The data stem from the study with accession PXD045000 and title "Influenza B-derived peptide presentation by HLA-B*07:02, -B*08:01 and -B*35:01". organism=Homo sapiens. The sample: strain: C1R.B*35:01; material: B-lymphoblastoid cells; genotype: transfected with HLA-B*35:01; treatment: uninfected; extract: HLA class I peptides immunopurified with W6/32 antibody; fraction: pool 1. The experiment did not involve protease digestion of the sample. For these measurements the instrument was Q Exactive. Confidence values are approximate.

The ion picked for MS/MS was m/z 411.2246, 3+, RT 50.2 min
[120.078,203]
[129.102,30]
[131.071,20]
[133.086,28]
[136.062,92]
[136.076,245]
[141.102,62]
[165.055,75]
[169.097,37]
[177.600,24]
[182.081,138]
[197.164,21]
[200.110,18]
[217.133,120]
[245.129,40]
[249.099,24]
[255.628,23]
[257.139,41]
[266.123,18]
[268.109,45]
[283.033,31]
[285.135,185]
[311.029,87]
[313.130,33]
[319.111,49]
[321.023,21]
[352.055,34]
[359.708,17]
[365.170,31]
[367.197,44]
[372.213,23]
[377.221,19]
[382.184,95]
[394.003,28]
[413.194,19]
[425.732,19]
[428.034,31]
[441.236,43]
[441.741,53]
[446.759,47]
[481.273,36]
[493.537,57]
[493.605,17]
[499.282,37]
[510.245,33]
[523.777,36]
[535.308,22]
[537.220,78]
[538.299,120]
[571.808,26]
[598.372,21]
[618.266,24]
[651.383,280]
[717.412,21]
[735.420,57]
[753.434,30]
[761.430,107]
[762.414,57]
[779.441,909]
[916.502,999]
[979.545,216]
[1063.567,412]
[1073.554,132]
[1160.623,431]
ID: APFHQLRISY, probability 99%
Intensity explained: 70%
Cleavages seen: 7 of 9
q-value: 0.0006
Source protein: SWI/SNF-related matrix-associated actin-dependent regulator of chromatin subfamily A member 5 (SMARCA5, O60264)
Organism: Homo sapiens
Precursor neutral mass: 1230.652 Da
Order taken from the database: R7-S9
Ions assigned:
| m/z | ion |
|---|---|
| 136.076 | immonium Y |
| 141.102 | a2+ |
| 169.097 | b2+ |
| 182.081 | y1+ |
| 217.133 | internal PF-CO |
| 245.129 | internal PF |
| 257.139 | internal FH-CO |
| 266.123 | internal HQ |
| 285.135 | internal FH |
| 382.184 | internal PFH |
| 413.194 | internal FHQ |
| 510.245 | internal PFHQ |
| 523.777 | y8-NH3++ |
| 535.308 | internal HQLR |
| 538.299 | y4+ |
| 571.808 | y9-H2O++ |
| 651.383 | y5+ |
| 761.430 | y6-H2O+ |
| 762.414 | y6-NH3+ |
| 779.441 | y6+ |
| 916.502 | y7+ |
| 1063.567 | y8+ |
| 1160.623 | y9+ |